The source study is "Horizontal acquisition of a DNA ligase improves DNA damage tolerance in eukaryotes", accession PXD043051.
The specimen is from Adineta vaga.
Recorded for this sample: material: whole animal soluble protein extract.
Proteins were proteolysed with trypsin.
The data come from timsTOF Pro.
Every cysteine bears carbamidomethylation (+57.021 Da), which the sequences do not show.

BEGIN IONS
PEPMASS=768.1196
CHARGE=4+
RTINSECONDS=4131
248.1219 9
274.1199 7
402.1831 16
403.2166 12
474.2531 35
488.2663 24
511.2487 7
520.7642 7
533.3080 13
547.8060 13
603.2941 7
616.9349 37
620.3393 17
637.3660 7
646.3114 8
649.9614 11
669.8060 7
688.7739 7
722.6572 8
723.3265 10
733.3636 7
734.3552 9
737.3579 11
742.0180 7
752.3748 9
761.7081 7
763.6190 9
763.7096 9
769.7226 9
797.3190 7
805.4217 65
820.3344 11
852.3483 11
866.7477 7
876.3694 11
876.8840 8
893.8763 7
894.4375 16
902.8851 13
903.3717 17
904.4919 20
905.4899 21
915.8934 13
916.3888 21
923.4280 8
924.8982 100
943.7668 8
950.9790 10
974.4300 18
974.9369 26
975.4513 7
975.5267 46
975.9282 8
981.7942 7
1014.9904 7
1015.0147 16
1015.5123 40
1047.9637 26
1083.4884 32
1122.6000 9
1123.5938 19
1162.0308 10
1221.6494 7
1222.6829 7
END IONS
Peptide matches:
  KIGYASQGVAFVPISGWHGDNMIEPTEK with a potassium ion in place of a proton (+37.956 Da) (unlocalised) - tentative, 40%
Observed mass: 3068.449 Da
Annotation: b8^2 at 403.2166, y4 at 474.2531, b10^2 at 488.2663, b5 at 533.3080, y5 at 603.2941, y16^3 at 616.9349, b6 at 620.3393, y17^3 at 649.9614, y19^3 at 722.6572, precursor-18^4 at 763.6190, b8 at 805.4217, y15^2 at 876.3694, b9 at 904.4919, b9 isotope at 905.4899, y16-18^2 at 915.8934, y16-17^2 at 916.3888, y16^2 at 924.8982, y17^2 at 974.4300, y17^2 isotope at 974.9369, b10 at 975.5267, y18^2 at 1047.9637, y19^2 at 1083.4884, b11 at 1122.6000, b12 at 1221.6494